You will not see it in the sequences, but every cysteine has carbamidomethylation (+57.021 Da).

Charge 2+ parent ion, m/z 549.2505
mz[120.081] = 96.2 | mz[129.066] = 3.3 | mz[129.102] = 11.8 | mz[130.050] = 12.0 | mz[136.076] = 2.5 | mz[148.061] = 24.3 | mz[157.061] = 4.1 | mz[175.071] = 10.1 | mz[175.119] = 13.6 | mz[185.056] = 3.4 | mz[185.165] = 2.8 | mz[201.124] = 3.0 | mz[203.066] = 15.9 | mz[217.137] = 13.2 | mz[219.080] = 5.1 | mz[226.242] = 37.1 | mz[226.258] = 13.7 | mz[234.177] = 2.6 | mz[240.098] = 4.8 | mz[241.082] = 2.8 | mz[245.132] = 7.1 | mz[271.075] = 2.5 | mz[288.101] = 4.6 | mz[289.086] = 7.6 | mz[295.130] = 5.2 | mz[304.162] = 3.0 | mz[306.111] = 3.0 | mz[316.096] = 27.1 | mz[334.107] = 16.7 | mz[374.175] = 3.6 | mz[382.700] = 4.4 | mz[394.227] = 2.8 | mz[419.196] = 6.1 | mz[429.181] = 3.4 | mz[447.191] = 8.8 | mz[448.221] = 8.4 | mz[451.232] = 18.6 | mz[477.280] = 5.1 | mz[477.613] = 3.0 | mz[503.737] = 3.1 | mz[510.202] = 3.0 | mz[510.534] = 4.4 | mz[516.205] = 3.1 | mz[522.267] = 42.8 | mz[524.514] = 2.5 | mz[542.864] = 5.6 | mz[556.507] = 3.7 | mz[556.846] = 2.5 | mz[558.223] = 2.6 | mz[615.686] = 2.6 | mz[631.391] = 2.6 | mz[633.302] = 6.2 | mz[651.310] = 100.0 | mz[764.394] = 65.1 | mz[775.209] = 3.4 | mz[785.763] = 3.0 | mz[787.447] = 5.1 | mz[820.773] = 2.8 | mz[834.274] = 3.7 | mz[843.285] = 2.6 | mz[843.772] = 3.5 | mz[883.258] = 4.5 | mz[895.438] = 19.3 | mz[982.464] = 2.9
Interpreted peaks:
175.119: y1
304.162: y2
451.232: y3
522.267: y4
651.310: y5
764.394: y6
382.700: y6^2+
895.438: y7
448.221: y7^2+
982.464: y8
203.066: b2
334.107: b3
447.191: b4
633.302: y5-H2O
185.056: b2-H2O
316.096: b3-H2O
429.181: b4-H2O
558.223: b5-H2O
175.071: a2
306.111: a3
419.196: a4
217.137: internal ML-CO
219.080: internal SM
245.132: internal ML
374.175: internal MLE
120.081: imm. F
Call: N[Deamidated]SMLEAFER (0.99)
Elemental formula: C46H72N12O17S; Calculated monoisotopic mass: 1096.4859 Da; Cleavages seen: 8 of 8; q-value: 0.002; Observed mass: 1096.486 Da

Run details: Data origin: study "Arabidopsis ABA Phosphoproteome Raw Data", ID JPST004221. Origin (species): Arabidopsis thaliana. Conditions of this sample: strain: Col-0; genotype: wild type; material: root; treatment: abscisic acid (ABA); dose: 50 µM; time: 0 min; extract: phosphopeptide enrichment (HAMMOC). Proteolysis: trypsin. Tandem mass spectra were obtained on Q Exactive by means of HCD fragmentation.